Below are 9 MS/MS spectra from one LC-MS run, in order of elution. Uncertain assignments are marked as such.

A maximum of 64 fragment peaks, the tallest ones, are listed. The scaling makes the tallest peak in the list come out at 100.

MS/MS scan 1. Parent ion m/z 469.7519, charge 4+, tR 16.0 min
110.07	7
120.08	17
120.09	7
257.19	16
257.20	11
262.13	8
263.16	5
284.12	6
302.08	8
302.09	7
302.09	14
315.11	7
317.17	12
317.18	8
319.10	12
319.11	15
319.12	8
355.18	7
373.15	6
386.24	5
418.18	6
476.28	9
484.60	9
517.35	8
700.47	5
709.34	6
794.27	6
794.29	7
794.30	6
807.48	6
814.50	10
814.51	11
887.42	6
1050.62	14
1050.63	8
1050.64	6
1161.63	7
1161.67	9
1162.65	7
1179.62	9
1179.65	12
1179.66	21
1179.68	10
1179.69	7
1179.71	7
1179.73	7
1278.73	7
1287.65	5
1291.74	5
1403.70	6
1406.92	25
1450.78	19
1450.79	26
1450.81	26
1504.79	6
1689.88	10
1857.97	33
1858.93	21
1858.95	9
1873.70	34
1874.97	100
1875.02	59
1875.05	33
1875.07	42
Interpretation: WGKTPDAMKAAMALEKK, high, 90%
Precursor mass error: +2.0 ppm; Bonds covered: 5 of 16; Taxon: Homo sapiens; Stretches of unproven order: G2-K3, P5-M8, K9-A13, L14-K17
Fragment annotation: 257.20: y2-H2O, 355.18: b3-NH3, 386.24: y3-H2O, 517.35: y4, 887.42: b8, 1403.70: y13, 1504.79: y14, 1689.88: y16

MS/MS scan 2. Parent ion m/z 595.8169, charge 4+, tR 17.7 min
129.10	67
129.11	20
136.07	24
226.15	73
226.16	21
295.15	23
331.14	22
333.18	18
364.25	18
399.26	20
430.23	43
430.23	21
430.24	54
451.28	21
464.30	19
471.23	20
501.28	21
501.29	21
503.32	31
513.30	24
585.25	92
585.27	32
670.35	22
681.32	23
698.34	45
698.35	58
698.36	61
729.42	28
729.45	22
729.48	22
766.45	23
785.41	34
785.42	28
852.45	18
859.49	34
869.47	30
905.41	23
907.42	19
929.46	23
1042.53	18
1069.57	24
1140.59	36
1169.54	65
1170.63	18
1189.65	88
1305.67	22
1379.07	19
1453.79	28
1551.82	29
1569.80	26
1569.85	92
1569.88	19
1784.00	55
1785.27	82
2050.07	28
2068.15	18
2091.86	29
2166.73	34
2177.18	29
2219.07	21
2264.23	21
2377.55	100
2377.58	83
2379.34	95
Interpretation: PSQSANLLAEAKKLNDAQAPKAD, very high, 99%
Precursor mass error: -0.4 ppm; Bonds covered: 11 of 22; Taxon: Staphylococcus aureus; Stretches of unproven order: P1-Q3, S4-A5, A9-K12, N15-Q18, K21-D23
Fragment annotation: 295.15: b3-H2O, 333.18: y3, 430.23: y4, 471.23: b5, 501.28: y5, 585.27: b6, 670.35: a7, 681.32: b7-NH3, 698.35: b7, 785.41: y15++, 929.46: y9, 1042.53: y10, 1170.63: y11, 1551.82: y15-H2O, 1569.80: y15, 2050.07: y20-H2O, 2068.15: y20

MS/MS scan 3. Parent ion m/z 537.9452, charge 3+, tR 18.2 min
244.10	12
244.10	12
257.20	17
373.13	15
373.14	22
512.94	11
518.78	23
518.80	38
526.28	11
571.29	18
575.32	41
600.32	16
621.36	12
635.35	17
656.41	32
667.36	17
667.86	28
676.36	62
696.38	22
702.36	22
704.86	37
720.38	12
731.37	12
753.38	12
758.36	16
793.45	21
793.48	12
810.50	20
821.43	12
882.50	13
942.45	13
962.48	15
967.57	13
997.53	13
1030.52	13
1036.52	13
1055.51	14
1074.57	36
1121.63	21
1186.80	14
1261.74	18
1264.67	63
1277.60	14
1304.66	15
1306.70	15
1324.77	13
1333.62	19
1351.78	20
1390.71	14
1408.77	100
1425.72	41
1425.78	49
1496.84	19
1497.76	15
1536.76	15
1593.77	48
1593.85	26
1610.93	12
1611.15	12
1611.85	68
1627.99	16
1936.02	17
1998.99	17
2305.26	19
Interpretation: GPLKFLHQDIDSGQG, very high, 99%
Precursor mass error: +5.3 ppm; Bonds covered: 8 of 14; Taxon: Homo sapiens; Stretches of unproven order: G1-L6, Q8-D9
Fragment annotation: 244.10: y3-NH3, 518.78: b9++, 526.28: int. FLHQ, 575.32: b10++, 656.41: b6, 667.36: b12-H2O++, 667.86: b12-NH3++, 676.36: b12++, 704.86: b13++, 720.38: y13-H2O++, 793.48: b7, 1036.52: b9, 1264.67: b11, 1390.71: b13-H2O, 1408.77: b13, 1536.76: b14

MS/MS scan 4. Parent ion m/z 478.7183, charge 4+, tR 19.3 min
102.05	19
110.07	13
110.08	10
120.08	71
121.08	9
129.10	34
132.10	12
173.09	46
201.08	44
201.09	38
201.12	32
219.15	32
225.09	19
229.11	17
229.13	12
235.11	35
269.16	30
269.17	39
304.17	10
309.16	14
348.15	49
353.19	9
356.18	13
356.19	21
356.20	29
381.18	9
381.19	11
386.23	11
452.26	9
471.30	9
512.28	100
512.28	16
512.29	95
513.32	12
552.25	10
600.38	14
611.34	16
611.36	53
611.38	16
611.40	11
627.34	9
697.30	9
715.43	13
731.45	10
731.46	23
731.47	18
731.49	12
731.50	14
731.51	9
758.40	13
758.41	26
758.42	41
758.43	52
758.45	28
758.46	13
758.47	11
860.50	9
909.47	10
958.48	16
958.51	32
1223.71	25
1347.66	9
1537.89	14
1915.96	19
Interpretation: TAVHKGMGDTYSEVSENS, low, 60%; anything else, low, 40%
Fragment annotation: 102.05: immonium E, 110.07: immonium H, 173.09: b2, 269.16: b5++

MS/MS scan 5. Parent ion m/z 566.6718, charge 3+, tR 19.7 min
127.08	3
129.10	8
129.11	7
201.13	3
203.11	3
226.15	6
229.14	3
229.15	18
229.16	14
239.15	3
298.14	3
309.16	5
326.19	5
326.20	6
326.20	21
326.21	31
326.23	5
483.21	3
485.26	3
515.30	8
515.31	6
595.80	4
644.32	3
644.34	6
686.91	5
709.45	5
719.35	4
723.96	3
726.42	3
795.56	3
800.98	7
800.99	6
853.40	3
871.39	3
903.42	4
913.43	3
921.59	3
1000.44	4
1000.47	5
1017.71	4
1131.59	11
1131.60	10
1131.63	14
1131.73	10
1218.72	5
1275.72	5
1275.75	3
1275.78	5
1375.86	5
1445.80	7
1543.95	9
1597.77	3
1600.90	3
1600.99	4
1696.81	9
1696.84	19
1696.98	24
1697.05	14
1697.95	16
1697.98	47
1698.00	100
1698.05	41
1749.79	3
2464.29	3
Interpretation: PGPAEGAVGPKVALKPPI, high, 90%
Precursor mass error: +3.5 ppm; Bonds covered: 7 of 17; Taxon: Homo sapiens; Stretches of unproven order: E5-A13, L14-K15, P17-I18
Fragment annotation: 127.08: a2, 229.15: y2, 326.20: y3, 515.31: y16+++, 686.91: b15++, 723.96: y15++, 726.42: b16-H2O++, 800.98: y17++, 1131.63: b13, 1375.86: y14, 1543.95: y16, 1600.90: y17, 1698.00: precursor

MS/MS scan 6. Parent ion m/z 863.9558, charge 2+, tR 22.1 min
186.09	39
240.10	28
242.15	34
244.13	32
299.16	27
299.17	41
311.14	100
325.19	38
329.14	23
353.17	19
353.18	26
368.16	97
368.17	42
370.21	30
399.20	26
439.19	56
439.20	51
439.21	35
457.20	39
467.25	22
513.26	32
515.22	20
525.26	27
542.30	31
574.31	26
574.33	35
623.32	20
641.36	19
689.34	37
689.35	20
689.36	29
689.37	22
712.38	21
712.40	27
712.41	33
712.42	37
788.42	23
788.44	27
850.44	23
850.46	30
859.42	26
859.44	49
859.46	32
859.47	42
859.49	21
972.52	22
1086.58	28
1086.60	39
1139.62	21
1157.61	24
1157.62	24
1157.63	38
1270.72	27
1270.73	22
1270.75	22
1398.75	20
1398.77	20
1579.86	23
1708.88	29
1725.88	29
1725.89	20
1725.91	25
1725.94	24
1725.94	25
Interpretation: EAQGALANIAVDKANLE, very high, 99%
Precursor mass error: +4.2 ppm; Bonds covered: 11 of 16; Taxon: Homo sapiens; Stretches of unproven order: E1-Q3, G4-A5, A14-L16
Fragment annotation: 242.15: int. GAL, 299.17: int. LAN, 311.14: b3-H2O, 368.16: b4-H2O, 370.21: int. QGAL, 439.20: b5-H2O, 457.20: b5, 574.33: y5, 623.32: b7-H2O, 641.36: b13++, 689.35: y6, 788.42: y7, 850.44: b9-H2O, 859.46: y8, 972.52: y9, 1086.58: y10, 1139.62: y11-H2O, 1157.62: y11, 1270.72: y12, 1398.77: y14, 1579.86: b16

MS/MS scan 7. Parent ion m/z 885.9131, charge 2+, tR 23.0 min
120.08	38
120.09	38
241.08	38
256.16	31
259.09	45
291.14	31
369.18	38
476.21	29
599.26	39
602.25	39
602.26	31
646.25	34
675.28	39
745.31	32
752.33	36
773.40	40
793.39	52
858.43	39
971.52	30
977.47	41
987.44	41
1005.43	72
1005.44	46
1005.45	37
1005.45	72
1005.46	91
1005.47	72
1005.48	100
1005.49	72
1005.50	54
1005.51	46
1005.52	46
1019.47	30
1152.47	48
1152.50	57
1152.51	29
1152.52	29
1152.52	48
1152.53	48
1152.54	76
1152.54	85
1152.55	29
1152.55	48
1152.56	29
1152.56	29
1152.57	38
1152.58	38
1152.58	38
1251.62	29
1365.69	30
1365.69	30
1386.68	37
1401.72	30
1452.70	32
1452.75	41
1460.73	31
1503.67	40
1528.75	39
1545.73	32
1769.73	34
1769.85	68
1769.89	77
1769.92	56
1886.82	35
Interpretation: GGGFSNVFPRPSYQEE, high, 90%
Precursor mass error: +6.1 ppm; Bonds covered: 6 of 15; Taxon: Homo sapiens; Stretches of unproven order: G1-F4, P9-R10, P11-E16
Fragment annotation: 120.08: immonium F, 259.09: y2-H2O, 602.26: b7-NH3, 752.33: y6, 987.44: y8-H2O, 1005.46: y8, 1019.47: b10, 1152.53: y9, 1251.62: y10, 1365.69: y11, 1452.70: y12

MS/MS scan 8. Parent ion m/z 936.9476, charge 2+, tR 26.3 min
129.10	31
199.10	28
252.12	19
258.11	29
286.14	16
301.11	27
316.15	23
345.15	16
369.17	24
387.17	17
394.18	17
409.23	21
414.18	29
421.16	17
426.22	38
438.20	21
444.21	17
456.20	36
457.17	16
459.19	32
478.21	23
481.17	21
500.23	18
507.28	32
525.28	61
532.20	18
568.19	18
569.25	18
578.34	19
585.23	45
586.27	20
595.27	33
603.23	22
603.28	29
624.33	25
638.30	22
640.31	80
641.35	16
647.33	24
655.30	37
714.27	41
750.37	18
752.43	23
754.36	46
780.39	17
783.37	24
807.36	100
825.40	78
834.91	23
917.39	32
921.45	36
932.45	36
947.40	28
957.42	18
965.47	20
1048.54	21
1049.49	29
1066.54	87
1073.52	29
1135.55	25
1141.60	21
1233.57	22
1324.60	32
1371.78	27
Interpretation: (pyro)-QWKVDNALQSGNSQESV, very high, 99%
Precursor mass error: +8.4 ppm; Bonds covered: 8 of 16; Stretches of unproven order: Q1-K3, L8-Q9, S10-N12, S13-E15, S16-V17
Fragment annotation: 258.11: int. QE, 301.11: int. DNA, 316.15: y3-H2O, 426.22: b3, 444.21: y4-H2O, 459.19: int. NSQE, 507.28: b4-H2O, 525.28: b4, 640.31: b5, 754.36: b6, 807.36: y8, 825.40: b7, 834.91: b15++, 917.39: y9-H2O, 921.45: b8-NH3, 1048.54: b9-H2O, 1049.49: b9-NH3, 1066.54: b9, 1135.55: b10-H2O, 1233.57: y12, 1324.60: b12

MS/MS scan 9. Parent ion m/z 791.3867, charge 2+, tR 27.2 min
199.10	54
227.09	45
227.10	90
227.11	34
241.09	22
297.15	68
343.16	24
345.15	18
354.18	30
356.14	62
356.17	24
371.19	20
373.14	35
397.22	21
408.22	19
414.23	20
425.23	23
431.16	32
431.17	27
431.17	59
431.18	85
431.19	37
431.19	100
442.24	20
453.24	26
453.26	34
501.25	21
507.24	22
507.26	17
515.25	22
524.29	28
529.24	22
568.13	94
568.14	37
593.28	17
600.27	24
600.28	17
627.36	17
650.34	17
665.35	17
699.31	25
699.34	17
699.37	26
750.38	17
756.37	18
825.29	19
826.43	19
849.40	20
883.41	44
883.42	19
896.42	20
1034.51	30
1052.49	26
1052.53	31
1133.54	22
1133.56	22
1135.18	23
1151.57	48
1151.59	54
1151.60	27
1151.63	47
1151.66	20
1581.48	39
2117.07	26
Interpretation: GVVDAWAGPAQVPEEG, high, 90%
Precursor mass error: +7.4 ppm; Bonds covered: 6 of 15; Taxon: Homo sapiens; Stretches of unproven order: G1-D4, W6-A7, P9-Q11, P13-G16
Fragment annotation: 371.19: b4, 431.18: y4, 442.24: b5, 699.34: b7, 756.37: b8, 883.42: y9, 1034.51: b11-H2O, 1052.53: b11, 1133.56: b12-H2O, 1151.59: b12

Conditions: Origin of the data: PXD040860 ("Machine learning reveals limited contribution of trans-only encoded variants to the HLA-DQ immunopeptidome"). Species: Homo sapiens. Sample details: run type: fraction series; strain: IHW09075; material: HLA-homozygous B lymphoblastoid cells; medium: RPMI with 15% fetal bovine serum and sodium pyruvate; extract: HLA-DQ-bound peptides (SPVL3 antibody affinity eluate); fraction: RP-HPLC fraction 21. Keep in mind that nobody digested this sample with a protease before measuring it. Which instrument? TripleTOF 5600.